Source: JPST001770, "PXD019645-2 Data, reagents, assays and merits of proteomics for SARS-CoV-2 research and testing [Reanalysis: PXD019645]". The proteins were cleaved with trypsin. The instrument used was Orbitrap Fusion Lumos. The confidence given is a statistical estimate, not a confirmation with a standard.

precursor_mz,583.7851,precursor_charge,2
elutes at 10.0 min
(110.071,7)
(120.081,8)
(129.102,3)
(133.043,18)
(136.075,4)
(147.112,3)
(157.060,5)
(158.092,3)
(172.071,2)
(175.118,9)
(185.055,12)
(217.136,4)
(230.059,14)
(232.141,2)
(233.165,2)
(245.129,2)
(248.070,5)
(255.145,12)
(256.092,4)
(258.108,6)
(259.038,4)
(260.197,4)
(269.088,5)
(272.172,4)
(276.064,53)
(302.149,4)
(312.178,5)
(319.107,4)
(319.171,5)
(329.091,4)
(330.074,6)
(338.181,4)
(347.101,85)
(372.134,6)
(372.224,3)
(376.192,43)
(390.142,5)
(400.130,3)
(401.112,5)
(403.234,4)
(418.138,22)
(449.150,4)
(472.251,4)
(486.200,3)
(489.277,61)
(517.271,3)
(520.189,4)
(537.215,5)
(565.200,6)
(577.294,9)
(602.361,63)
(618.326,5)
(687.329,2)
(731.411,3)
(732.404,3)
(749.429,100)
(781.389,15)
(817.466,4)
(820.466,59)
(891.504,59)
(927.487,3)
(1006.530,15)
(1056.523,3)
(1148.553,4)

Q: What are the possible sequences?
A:
* C(cam)DAAFIIGSGR: secure

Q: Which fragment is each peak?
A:
  175.118 y1
  232.141 y2
  319.171 y3
  376.192 y4
  489.277 y5
  602.361 y6
  749.429 y7
  820.466 y8
  891.504 y9
  1006.530 y10
  276.064 b2
  347.101 b3
  418.138 b4
  565.200 b5
  158.092 y1-NH3
  302.149 y3-NH3
  472.251 y5-NH3
  732.404 y7-NH3
  329.091 b3-H2O
  400.130 b4-H2O
  133.043 a1
  248.070 a2
  319.107 a3
  390.142 a4
  537.215 a5
  258.108 internal-DAA
  403.234 internal-AAFI
  120.081 imm. F

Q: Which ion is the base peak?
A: m/z 749.429 is identified as y7, representing the last 7 residues (FIIGSGR), charge 1+.